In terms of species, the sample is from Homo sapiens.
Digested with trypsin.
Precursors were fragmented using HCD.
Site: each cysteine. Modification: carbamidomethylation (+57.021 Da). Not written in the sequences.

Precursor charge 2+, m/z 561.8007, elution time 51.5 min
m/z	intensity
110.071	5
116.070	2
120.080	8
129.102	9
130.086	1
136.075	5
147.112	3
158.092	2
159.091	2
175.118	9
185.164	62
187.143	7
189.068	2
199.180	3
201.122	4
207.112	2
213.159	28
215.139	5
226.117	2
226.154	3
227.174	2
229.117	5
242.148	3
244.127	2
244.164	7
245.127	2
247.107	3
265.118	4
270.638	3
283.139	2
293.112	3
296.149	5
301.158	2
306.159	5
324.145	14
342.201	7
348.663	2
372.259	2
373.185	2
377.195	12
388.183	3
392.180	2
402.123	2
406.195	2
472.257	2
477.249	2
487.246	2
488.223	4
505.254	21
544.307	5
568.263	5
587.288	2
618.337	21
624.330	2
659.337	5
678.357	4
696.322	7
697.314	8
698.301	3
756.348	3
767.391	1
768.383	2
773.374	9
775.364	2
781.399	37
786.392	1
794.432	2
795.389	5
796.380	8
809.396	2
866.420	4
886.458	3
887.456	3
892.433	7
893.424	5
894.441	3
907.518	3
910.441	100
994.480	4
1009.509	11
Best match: LVEYLQAMR
ID confidence: confident, 99%
Modified residues: none; Formula: C50H83N13O14S; Calculated monoisotopic mass: 1121.5903 Da; Precursor mass error: -3.1 ppm; Bond coverage: 8 of 8; Protein: Gamma-tubulin complex component 5 (TUBGCP5, Q96RT8); Position in protein: 716-724; Protein's organism: Homo sapiens; Neutral mass: 1121.587 Da
Peaks accounted for: 175.118 y_1; 306.159 y_2; 377.195 y_3; 505.254 y_4; 618.337 y_5; 781.399 y_6; 910.441 y_7; 1009.509 y_8; 213.159 b_2; 342.201 b_3; 158.092 y_1-NH3; 487.246 y_4-H2O; 488.223 y_4-NH3; 301.158 y_5-NH3^2; 892.433 y_7-H2O; 893.424 y_7-NH3; 185.164 a_2; 201.122 VE-CO internal; 229.117 VE internal; 242.148 LQ internal; 265.118 EY-CO internal; 293.112 EY internal; 388.183 EYL-H2O internal; 392.180 VEY internal; 406.195 EYL internal; 136.075 Y immonium